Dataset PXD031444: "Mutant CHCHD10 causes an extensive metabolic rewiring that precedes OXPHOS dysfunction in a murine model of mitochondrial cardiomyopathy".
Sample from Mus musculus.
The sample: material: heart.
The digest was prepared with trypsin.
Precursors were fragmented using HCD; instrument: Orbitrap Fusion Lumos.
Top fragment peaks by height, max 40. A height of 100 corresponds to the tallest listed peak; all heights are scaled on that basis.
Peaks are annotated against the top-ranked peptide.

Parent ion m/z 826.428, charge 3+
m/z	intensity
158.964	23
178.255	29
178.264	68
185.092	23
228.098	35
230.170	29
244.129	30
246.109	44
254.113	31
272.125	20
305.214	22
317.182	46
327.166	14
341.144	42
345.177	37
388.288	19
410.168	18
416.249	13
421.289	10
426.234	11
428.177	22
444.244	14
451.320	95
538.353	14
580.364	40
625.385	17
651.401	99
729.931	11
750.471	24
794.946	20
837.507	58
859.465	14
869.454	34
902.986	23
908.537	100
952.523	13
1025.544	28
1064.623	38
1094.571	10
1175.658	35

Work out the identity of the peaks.
y1 +K(tmtpro) at 451.320, y2 +S at 538.353, y3 +S at 625.385, y5 +ED at 869.454, y7 +GV at 1025.544, y9(2+) +MK(tmtpro) at 794.946, y10(2+) +E at 859.465, y11(2+) +S at 902.986, y12(2+) +V at 952.523, b2 +(ac)-AA at 185.092, b3 +S at 272.125, y15-H2O(2+) at 1094.571, b3-H2O at 254.113, b4-H2O at 341.144, b5-H2O at 428.177, a3 at 244.129, int(ASS-H2O) at 228.098, int(ASS) at 246.109, cleaved tag at 305.214

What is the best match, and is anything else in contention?
(ac)-AASSSQVSEMK(tmtpro)GVEDSSK(tmtpro) - 0.99

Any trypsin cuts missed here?
Missed sites: 1, after K11.